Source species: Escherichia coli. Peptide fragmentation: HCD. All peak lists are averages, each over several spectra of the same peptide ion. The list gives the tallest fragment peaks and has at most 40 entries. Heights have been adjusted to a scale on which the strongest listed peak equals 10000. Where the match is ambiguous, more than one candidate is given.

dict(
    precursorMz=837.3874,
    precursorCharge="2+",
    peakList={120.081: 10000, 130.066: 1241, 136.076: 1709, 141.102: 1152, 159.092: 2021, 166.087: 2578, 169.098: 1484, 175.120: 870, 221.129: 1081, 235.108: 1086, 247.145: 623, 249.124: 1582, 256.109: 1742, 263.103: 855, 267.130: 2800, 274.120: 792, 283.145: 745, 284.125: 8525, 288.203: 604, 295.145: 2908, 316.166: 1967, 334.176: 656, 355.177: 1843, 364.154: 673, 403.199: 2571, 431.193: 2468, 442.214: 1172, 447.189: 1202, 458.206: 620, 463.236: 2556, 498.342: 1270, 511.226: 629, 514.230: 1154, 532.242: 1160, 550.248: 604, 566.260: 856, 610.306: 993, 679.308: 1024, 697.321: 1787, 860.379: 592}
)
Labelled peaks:
166.087 → y1
267.130 → y2
697.321 → y6
860.379 → y7
274.120 → b2
249.124 → y2-H2O
511.226 → y4-H2O
679.308 → y6-H2O
256.109 → b2-H2O
355.177 → b3-H2O
141.102 → internal-PA-CO
169.098 → internal-PA
235.108 → internal-DF-CO
247.145 → internal-VF
263.103 → internal-DF
284.125 → internal-PAD
295.145 → internal-FF
316.166 → internal-SVF-H2O
334.176 → internal-SVF
364.154 → internal-DFT
431.193 → internal-PADF
442.214 → internal-FFF
447.189 → internal-YPAD
458.206 → internal-FFY
532.242 → internal-PADFT
120.081 → immonium F
136.076 → immonium Y
159.092 → immonium W
Candidate: WSVFFFYPADFTF 90%
Modified residues: none | Formula: C89H104N14O19 | Backbone bonds with an ion: 5 of 12 | Source protein: Alkyl hydroperoxide reductase C (ahpC, P0AE08) | Species: Escherichia coli | Stretches of unproven order: W1-S2, V3-F6, P8-F11